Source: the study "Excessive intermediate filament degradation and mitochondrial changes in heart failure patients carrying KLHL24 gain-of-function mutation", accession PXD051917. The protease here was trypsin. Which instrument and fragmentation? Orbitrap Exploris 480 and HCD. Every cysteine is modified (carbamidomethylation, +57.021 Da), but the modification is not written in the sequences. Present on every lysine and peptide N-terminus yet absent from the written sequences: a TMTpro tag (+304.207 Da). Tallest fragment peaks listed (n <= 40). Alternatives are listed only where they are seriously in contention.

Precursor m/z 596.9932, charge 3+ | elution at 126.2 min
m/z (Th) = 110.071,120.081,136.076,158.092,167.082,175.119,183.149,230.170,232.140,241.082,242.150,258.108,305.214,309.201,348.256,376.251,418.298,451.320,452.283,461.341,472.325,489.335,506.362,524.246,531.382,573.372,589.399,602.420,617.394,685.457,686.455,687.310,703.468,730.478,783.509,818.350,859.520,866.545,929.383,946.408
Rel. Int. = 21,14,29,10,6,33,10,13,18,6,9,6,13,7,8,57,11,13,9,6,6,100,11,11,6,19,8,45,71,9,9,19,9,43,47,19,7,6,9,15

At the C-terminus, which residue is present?
The residue is arginine (R).

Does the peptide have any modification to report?
No.

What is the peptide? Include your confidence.
ALQLLQMYYEGR
ID confidence: 0.99

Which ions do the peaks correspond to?
136.076 imm Y; 158.092 y1-NH3+; 175.119 y1+; 232.140 y2+; 242.150 int LQ; 305.214 tag ion; 348.256 a1+; 376.251 b1+; 461.341 a2+; 489.335 b2+; 524.246 y4+; 589.399 a3+; 617.394 b3+; 687.310 y5+; 730.478 b4+; 818.350 y6+; 929.383 y7-NH3+; 946.408 y7+
Further peaks fit a co-eluting peptide: ALLQEM[+15.9949]PLTALLR (3+), giving 472.325 y4+; 573.372 y5+; 602.420 b3+; 686.455 y6+; 783.509 y7+; 859.520 b5+